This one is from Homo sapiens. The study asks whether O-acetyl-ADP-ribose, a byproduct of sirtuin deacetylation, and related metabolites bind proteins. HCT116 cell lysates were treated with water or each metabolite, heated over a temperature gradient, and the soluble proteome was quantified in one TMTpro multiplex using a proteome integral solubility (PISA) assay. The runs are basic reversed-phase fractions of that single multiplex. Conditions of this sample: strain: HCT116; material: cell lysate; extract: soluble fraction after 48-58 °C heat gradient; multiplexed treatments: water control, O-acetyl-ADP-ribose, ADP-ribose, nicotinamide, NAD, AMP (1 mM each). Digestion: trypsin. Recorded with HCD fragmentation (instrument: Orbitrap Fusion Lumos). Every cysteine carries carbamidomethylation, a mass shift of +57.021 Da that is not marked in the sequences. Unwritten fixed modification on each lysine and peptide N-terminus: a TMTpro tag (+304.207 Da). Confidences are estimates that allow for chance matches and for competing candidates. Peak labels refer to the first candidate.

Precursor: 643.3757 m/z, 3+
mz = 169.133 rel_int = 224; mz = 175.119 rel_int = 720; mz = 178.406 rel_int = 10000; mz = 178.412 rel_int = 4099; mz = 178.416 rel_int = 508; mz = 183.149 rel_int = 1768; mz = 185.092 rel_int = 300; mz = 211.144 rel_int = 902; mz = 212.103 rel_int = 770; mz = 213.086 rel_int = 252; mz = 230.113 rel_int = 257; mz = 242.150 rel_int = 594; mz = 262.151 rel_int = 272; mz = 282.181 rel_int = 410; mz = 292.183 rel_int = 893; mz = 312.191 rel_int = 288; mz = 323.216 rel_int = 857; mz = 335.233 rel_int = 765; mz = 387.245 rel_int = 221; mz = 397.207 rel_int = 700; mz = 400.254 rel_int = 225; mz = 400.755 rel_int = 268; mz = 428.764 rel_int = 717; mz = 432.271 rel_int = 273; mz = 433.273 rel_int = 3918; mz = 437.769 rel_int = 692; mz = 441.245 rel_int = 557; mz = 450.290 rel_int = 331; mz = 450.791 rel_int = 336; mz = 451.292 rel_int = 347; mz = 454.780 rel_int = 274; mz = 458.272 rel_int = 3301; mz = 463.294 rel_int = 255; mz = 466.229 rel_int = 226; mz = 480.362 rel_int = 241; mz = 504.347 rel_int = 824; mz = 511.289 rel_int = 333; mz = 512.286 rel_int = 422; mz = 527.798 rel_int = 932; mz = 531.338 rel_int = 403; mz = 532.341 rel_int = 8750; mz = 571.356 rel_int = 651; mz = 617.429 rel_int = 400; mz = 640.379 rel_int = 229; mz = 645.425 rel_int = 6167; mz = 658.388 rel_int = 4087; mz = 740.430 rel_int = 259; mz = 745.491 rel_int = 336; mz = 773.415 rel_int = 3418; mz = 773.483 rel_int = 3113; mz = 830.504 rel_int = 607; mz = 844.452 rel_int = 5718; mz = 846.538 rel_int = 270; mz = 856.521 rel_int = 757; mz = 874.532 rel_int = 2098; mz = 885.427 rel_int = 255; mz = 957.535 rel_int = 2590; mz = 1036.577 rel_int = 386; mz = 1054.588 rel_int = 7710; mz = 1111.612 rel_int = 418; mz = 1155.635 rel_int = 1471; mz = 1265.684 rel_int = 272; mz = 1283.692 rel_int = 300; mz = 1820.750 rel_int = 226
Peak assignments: [(175.119, "y1"), (262.151, "y2"), (458.272, "y4"), (571.356, "y5"), (658.388, "y6"), (773.415, "y7"), (844.452, "y8"), (957.535, "y9"), (1054.588, "y10"), (527.798, "y10++"), (1155.635, "y11"), (1283.692, "y12"), (433.273, "b1"), (532.341, "b2"), (645.425, "b3"), (773.483, "b4"), (874.532, "b5"), (441.245, "y4-NH3"), (640.379, "y6-H2O"), (1036.577, "y10-H2O"), (1265.684, "y12-H2O"), (856.521, "b5-H2O"), (504.347, "a2"), (617.429, "a3"), (745.491, "a4"), (846.538, "a5"), (183.149, "internal-PL-CO"), (211.144, "internal-PL"), (212.103, "internal-QT-H2O"), (230.113, "internal-QT"), (242.150, "internal-IQ"), (282.181, "internal-PLA"), (312.191, "internal-TPL"), (397.207, "internal-PLAD")]
Candidate sequences:
  QVIQTPLADSLPVSR (confident)
Molecular formula: C79[13C]7H147N21[15N]2O26
Explained intensity: 72%
Backbone bonds with an ion: 13 of 14
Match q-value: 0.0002
Taxon: Homo sapiens
Measured neutral mass: 1927.105 Da
Order not fixed by the main ion series: P12-V13